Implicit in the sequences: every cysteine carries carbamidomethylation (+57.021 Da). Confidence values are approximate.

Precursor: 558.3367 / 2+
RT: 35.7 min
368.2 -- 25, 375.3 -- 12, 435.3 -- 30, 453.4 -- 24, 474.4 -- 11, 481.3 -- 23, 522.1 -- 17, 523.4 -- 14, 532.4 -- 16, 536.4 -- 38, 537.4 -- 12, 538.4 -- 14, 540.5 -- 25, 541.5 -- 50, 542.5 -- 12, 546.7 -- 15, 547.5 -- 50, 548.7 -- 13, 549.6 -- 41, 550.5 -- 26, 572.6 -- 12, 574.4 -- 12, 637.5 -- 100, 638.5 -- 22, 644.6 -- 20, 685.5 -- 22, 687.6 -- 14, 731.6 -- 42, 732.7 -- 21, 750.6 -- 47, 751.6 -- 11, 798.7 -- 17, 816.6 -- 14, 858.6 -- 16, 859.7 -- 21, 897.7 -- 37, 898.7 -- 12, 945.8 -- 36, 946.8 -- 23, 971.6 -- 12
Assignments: y4 474.4; y6 644.6; y7 731.6; y9 945.8; precursor-18(2+) 549.6; y7 isotope 732.7; y9 isotope 946.8
Peptide candidates: {"VADVSGIILTK": "90%"}
Calculated mass: 1114.6598 Da | Precursor mass error: -0.8 ppm | Bond coverage: 4 of 10

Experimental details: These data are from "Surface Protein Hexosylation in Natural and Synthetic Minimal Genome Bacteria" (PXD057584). The study covers Mycoplasmoides genitalium G37 and Mycoplasma mycoides subsp. capri str. GM12. Conditions of this sample: strain: JCVI-Syn3A; material: membrane-enriched cell fraction; genotype: synthetic minimal genome; medium: SP4 medium with 3 mg/mL maltose; time: stationary phase; extract: trypsin/Lys-C digest, C18 cleanup. Proteins were cut into peptides with trypsin. Instrument | LTQ Orbitrap Velos Pro. Fragment m/z values are accurate only to about 0.5.